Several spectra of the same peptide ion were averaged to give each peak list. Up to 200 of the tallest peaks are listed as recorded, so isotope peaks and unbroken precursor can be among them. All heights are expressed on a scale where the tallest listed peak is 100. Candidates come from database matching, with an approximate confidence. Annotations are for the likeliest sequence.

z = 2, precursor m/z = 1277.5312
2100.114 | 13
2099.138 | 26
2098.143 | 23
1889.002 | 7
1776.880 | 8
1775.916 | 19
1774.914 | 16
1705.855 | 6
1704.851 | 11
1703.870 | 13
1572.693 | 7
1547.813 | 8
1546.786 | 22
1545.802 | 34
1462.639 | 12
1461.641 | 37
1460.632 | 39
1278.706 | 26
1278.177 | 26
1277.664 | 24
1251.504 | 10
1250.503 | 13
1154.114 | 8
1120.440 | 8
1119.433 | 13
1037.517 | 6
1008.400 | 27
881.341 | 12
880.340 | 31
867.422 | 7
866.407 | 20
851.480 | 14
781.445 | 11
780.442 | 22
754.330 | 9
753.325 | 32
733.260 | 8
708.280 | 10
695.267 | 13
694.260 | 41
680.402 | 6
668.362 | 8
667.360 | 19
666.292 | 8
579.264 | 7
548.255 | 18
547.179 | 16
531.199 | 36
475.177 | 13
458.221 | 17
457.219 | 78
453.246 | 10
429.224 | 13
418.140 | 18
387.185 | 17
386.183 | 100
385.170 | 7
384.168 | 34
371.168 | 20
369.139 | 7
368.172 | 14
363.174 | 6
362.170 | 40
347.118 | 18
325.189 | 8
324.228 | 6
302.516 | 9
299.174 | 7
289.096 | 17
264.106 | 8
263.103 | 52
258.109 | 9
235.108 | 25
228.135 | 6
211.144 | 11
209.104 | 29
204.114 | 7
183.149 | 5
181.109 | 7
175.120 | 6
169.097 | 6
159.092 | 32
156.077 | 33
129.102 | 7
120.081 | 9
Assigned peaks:
120.081 imm F
156.077 y(1)
159.092 imm W
235.108 a(2)
263.103 b(2)
264.106 b(2) 13C
325.189 int PLN
362.170 b(3)
363.174 b(3) 13C
371.168 y(3)
418.140 int C(+57.02)QE
453.246 int PLNQ
475.177 int WC(+57.02)Q
531.199 y(4)
547.179 int C(+57.02)QEE
548.255 b(4)
694.260 y(5)
695.267 y(5) 13C
708.280 b(5)
880.340 y(6)
881.341 y(6) 13C
1008.400 y(8)
1119.433 y(9)-NH3
1120.440 y(9)-NH3 13C
1250.503 y(10)
1251.504 y(10) 13C
1460.632 y(12)
1461.641 y(12) 13C
1462.639 y(12) 13C2
Plausible peptides:
* DFVWC(+57.02)QEEPLNQGAWYC(+57.02)SQH	99%
Modified residues: carbamidomethylation on C5 and carbamidomethylation on C17
Calculated monoisotopic mass: 2553.0478 Da
Share of listed intensity explained: 40%
Bonds covered: 12 of 19

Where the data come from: Sample origin: Escherichia coli. Fragmentation by HCD.